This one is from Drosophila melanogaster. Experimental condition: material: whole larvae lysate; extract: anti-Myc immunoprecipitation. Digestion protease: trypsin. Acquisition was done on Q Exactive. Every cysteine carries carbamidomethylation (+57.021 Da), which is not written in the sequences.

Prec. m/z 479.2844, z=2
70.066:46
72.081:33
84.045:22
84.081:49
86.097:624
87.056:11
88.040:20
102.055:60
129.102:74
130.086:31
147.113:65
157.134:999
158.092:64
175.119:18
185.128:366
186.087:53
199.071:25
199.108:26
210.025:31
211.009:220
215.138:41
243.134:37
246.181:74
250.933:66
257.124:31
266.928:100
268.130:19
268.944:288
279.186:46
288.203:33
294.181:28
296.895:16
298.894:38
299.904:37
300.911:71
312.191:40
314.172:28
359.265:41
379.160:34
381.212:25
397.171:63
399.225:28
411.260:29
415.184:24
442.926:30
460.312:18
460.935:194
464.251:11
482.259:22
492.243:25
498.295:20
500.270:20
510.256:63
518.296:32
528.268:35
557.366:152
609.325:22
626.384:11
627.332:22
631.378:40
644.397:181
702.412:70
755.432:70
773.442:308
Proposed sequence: ALESPTIVK
Posterior probability: 99%
Modified residues: none | Elemental formula: C43H76N10O14 | Calculated monoisotopic mass: 956.5542 Da | Share of listed intensity explained: 66% | Cleavages seen: 7 of 8 | Protein: Endoribonuclease Arlr (Arlr, Q9VZ49) | Location: 380-388 | Species: Drosophila melanogaster | Measured neutral mass: 956.554 Da | Order not shown by the fragments: A1-L2
Ion assignments: 70.066: Imm-P | 72.081: Imm-V | 84.045: Imm-E-H2O | 84.081: Imm-K-NH3 | 86.097: Imm-L/I | 102.055: Imm-E | 129.102: y(1)-H2O | 130.086: y(1)-NH3 | 147.113: y(1) | 157.134: a(2) | 185.128: b(2) | 199.108: PT internal | 215.138: TI internal | 243.134: LE internal | 246.181: y(2) | 279.186: y(5)^2 | 294.181: PTI-H2O internal | 312.191: PTI internal | 314.172: b(3) | 359.265: y(3) | 399.225: SPTI internal | 411.260: PTIV internal | 415.184: ESPT internal | 460.312: y(4) | 557.366: y(5) | 626.384: y(6)-H2O | 644.397: y(6) | 755.432: y(7)-H2O | 773.442: y(7)